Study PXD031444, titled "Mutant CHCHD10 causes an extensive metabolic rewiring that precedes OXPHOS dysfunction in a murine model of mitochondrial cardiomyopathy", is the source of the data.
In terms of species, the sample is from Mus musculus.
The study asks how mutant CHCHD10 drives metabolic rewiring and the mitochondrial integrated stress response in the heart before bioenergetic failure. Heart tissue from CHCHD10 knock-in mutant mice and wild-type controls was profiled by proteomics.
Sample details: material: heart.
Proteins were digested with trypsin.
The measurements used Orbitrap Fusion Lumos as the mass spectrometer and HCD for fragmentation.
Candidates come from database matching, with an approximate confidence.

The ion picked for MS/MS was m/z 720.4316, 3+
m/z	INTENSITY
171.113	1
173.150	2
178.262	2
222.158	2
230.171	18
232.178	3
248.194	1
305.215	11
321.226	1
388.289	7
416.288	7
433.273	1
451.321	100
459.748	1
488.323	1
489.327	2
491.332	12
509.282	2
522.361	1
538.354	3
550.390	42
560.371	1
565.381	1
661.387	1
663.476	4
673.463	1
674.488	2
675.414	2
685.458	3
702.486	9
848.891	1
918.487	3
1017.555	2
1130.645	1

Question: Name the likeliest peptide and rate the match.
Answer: (tmtpro)-QLDEQVLLLQHSK(tmtpro), high

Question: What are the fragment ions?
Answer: 451.321 = y1 | 305.215 = whole tag | 918.487 = b5 | 538.354 = y2 | 675.414 = y3 | 1017.555 = b6 | 661.387 = b3 | 1130.645 = b7 | 433.273 = b1

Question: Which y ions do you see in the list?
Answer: y1, y2 and y3.